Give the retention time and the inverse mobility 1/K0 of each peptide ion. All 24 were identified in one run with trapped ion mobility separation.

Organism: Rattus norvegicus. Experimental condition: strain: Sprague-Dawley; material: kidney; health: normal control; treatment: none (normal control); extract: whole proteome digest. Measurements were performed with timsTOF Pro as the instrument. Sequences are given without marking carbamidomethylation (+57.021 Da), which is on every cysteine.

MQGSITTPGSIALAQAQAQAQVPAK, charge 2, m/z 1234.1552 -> 1/K0 1.331, RT 59.9 min
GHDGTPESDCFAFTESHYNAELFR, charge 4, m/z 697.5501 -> 1/K0 0.970, RT 57.5 min
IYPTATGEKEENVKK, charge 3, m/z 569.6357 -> 1/K0 0.867, RT 8.8 min
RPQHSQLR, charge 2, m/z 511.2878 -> 1/K0 0.860, RT 4.9 min
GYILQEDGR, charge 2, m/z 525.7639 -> 1/K0 0.862, RT 25.2 min
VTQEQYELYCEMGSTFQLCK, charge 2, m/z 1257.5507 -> 1/K0 1.316, RT 73.8 min
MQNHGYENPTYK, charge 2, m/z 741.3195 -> 1/K0 1.009, RT 9.8 min
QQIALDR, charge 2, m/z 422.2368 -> 1/K0 0.803, RT 15.9 min
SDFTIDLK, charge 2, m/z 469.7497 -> 1/K0 0.827, RT 47.1 min
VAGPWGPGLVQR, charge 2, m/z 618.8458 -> 1/K0 0.951, RT 48.7 min
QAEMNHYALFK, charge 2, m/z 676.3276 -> 1/K0 1.016, RT 33.7 min
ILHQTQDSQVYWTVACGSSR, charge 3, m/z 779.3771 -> 1/K0 0.946, RT 42.3 min
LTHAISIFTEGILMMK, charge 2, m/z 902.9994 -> 1/K0 1.189, RT 79.4 min
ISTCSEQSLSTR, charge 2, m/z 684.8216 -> 1/K0 0.982, RT 14.2 min
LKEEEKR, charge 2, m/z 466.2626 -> 1/K0 0.833, RT 4.3 min
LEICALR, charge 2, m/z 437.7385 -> 1/K0 0.811, RT 38.2 min
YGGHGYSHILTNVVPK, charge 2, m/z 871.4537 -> 1/K0 1.135, RT 34.6 min
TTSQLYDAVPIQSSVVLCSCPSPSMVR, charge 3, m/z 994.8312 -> 1/K0 1.080, RT 75.4 min
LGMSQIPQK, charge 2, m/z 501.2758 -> 1/K0 0.841, RT 24.2 min
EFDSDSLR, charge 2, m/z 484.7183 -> 1/K0 0.861, RT 20.7 min
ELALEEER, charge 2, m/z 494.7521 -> 1/K0 0.866, RT 23.3 min
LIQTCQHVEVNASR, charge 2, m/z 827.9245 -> 1/K0 1.113, RT 17.7 min
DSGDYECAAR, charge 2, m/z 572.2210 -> 1/K0 0.860, RT 9.2 min
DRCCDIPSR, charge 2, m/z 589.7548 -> 1/K0 0.904, RT 8.8 min